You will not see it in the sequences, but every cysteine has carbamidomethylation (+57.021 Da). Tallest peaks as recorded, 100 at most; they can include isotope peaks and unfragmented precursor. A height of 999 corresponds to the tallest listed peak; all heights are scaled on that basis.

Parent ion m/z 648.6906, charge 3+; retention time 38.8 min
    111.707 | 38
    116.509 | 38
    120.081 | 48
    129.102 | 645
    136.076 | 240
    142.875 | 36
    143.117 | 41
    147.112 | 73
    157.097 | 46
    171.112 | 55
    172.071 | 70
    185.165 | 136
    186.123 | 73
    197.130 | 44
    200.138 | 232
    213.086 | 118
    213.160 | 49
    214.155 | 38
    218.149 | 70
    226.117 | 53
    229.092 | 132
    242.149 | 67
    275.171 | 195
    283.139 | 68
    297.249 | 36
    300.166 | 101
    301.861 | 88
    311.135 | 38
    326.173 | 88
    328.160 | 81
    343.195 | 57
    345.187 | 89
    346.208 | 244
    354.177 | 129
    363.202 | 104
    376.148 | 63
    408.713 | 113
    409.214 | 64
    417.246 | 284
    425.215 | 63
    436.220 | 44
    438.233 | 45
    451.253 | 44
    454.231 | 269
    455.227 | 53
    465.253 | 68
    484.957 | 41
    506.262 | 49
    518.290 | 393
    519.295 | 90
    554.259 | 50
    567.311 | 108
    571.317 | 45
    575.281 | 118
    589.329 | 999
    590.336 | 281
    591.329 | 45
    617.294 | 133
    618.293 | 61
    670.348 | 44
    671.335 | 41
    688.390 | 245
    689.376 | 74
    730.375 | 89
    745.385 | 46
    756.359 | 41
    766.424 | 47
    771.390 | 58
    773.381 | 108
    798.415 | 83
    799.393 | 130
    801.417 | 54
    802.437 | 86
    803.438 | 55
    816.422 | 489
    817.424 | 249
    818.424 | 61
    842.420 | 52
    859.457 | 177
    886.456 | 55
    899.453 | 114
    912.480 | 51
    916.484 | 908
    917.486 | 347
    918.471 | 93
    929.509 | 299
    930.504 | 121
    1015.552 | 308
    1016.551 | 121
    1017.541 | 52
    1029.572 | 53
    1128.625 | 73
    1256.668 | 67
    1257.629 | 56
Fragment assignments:
| m/z | ion |
|---|---|
| 129.10 | y1-H2O |
| 136.08 | immonium Y |
| 143.12 | int. VA-CO |
| 147.11 | y1 |
| 157.10 | int. VG |
| 171.11 | int. VA |
| 172.07 | int. GN |
| 185.17 | int. IV-CO |
| 200.14 | b2 |
| 213.09 | int. PD |
| 213.16 | int. IV |
| 214.16 | int. LQ-CO |
| 218.15 | y2 |
| 229.09 | int. GGN |
| 242.15 | int. LQ |
| 275.17 | y3 |
| 328.16 | int. VGGN |
| 343.20 | int. VATA |
| 345.19 | b3-H2O |
| 346.21 | y4 |
| 363.20 | b3 |
| 376.15 | int. YPD |
| 408.71 | b7++ |
| 409.21 | b7++ iso1 |
| 417.25 | y5 |
| 454.23 | int. PDLQ |
| 465.25 | b8++ |
| 518.29 | y6 |
| 519.30 | y6 iso1 |
| 567.31 | int. PDLQI |
| 571.32 | y7-H2O |
| 575.28 | b5 |
| 589.33 | y7 |
| 590.34 | y7 iso1 |
| 670.35 | b6-H2O |
| 671.34 | b6-NH3 |
| 688.39 | y8 |
| 798.42 | b7-H2O |
| 799.39 | b7-NH3 |
| 802.44 | y9 |
| 803.44 | y9 iso1 |
| 816.42 | b7 |
| 817.42 | b7 iso1 |
| 818.42 | b7 iso2 |
| 859.46 | y10 |
| 899.45 | y11-NH3 |
| 912.48 | b8-NH3 |
| 916.48 | y11 |
| 917.49 | y11 iso1 |
| 929.51 | b8 |
| 1015.55 | y12 |
| 1016.55 | y12 iso1 |
| 1128.63 | y13 |
| 1256.67 | b12 |
Candidate peptides:
  AKYPDLQIVGGNVATAAGAK	0.99
PTMs: none
Elemental formula: C86H142N24O27
Intensity explained: 79%
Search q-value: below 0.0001

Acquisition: Digestion: trypsin. Acquired on Q Exactive with HCD.